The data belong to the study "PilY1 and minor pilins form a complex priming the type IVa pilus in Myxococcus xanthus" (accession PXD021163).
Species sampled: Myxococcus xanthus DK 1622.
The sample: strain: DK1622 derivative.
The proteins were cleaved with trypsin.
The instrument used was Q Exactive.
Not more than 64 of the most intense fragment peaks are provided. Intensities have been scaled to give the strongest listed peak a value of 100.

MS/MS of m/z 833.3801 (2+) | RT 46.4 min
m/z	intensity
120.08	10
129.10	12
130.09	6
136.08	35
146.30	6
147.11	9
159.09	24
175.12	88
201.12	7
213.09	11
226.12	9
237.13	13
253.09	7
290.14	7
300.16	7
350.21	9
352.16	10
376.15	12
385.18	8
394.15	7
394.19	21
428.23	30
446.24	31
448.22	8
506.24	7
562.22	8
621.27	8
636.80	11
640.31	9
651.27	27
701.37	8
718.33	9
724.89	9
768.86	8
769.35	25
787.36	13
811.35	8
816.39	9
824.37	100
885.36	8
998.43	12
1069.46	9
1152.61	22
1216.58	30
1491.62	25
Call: ETYWALDEPDRDR
Probability correct: 99%
Mods: none; Chemical formula: C72H104N20O26; Calculated mass: 1664.7431 Da; Intensity explained: 68%; Cleavages seen: 8 of 12; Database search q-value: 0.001; Protein match: DNA topoisomerase (ATP-hydrolyzing) (MXAN_2483, Q1D9H0); Position in protein: 549-561; Neutral mass: 1664.746 Da; Order not fixed by the main ion series: W4-A5, L6-D7, E8-D10
Fragment matches: 136.08 is immonium Y, 159.09 is immonium W, 175.12 is y1+, 213.09 is b2-H2O+, 290.14 is y2+, 376.15 is b3-H2O+, 385.18 is y6-H2O++, 394.19 is y6++, 428.23 is y3-H2O+, 446.24 is y3+, 562.22 is b4-H2O+, 636.80 is y10++, 640.31 is y5-H2O+, 651.27 is b5+, 718.33 is y11++, 768.86 is y12++, 769.35 is y6-H2O+, 787.36 is y6+, 824.37 is precursor-H2O++, 885.36 is y7-NH3+, 1491.62 is b12+